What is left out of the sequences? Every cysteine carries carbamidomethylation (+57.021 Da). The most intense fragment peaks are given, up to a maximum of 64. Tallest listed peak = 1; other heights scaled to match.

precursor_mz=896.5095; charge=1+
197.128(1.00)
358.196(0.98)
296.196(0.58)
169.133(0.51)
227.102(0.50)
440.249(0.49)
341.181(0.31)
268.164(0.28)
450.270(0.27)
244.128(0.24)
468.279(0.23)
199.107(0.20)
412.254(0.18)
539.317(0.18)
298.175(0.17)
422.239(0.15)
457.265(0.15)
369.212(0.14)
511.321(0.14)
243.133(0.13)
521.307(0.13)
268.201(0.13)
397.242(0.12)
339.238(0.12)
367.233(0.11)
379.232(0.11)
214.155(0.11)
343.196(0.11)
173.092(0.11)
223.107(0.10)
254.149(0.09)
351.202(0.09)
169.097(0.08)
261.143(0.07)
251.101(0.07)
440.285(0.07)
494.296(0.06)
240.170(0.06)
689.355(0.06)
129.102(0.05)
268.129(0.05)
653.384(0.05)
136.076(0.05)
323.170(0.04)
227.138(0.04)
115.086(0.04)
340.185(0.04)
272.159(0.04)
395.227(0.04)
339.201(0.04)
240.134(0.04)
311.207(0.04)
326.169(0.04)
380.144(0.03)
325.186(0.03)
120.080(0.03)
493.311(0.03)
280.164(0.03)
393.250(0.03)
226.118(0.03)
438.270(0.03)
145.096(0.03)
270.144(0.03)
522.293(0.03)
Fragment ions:
  261.14 y2
  358.20 y3
  457.27 y4
  653.38 y6
  173.09 b2
  244.13 b3
  341.18 b4
  440.25 b5
  539.32 b6
  243.13 y2-18
  340.19 y3-18
  323.17 b4-18
  422.24 b5-18
  521.31 b6-18
  145.10 a2
  412.25 a5
  511.32 a6
  240.13 internal AAP
  268.16 internal APV
  296.20 internal PVV
  326.17 internal VPE
  339.20 internal AAPV
  367.23 internal APVV
  393.25 internal PVVP
  522.29 internal PVVPE
Ranked matches:
  TAAPVVPEL	99%
Formula: C41H69N9O13; Mass error: +0.8 ppm; Bonds covered: 6 of 8; Neutral mass: 895.502 Da

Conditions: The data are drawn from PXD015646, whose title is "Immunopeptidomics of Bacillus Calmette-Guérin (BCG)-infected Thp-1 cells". Experimental condition: organism: Homo sapiens infected with Mycobacterium bovis BCG; strain: THP-1; material: macrophage-like cells (PMA-differentiated); treatment: infection with BCG-GFP; extract: HLA class I-bound peptides (W6/32 immunoprecipitation); fraction: pooled odd HPLC fractions. These are peptides measured without any protease digest. Mass spectrometer: Orbitrap Fusion Lumos.